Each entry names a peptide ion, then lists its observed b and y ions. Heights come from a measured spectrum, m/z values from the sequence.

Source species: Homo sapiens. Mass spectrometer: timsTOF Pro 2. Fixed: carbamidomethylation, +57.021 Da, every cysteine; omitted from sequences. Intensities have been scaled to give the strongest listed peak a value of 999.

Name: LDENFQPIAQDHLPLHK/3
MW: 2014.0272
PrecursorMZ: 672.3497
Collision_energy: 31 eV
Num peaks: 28
284.172 226 y2
358.161 326 b3
372.729 226 y6^2
397.256 50 y3
472.204 361 b4
494.272 135 y8^2
494.309 286 y4
529.791 251 y9^2
586.333 226 y10^2
607.393 110 y5
619.272 452 b5
634.859 999 y11^2
698.888 176 y12^2
744.452 321 y6
747.331 201 b6
772.423 427 y13^2
829.444 502 y14^2
844.384 125 b7
859.478 256 y7
893.965 206 y15^2
951.479 271 y16^2
957.468 326 b8
987.537 125 y8
1058.574 151 y9
1171.658 55 y10
1268.711 367 y11
1396.770 186 y12
1618.786 201 b14

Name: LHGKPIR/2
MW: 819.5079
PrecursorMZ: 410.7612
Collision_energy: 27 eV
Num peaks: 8
251.150 999 b2
308.172 213 b3
385.256 311 y3
436.267 459 b4
513.351 106 y4
533.319 311 b5
570.372 770 y5
707.431 369 y6

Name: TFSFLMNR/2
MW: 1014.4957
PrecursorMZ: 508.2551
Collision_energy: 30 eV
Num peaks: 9
249.123 109 b2
336.155 133 b3
420.202 200 y3
483.224 114 b4
533.286 281 y4
596.308 333 b5
680.355 195 y5
767.387 999 y6
914.455 190 y7

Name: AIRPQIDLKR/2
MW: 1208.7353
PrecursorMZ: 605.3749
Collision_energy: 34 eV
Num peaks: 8
341.230 190 b3
416.298 174 y3
531.325 602 y4
644.409 682 y5
794.452 777 b7
869.520 428 y7
907.536 999 b8
1035.631 190 b9

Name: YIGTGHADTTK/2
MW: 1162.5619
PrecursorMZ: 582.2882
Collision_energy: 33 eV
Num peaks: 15
334.176 86 b3
349.208 359 y3
435.224 437 b4
464.235 211 y4
492.245 999 b5
535.272 492 y5
629.304 328 b6
672.331 234 y6
700.341 172 b7
729.353 445 y7
815.368 414 b8
830.400 414 y8
887.422 741 y9
1000.506 78 y10
1017.464 101 b10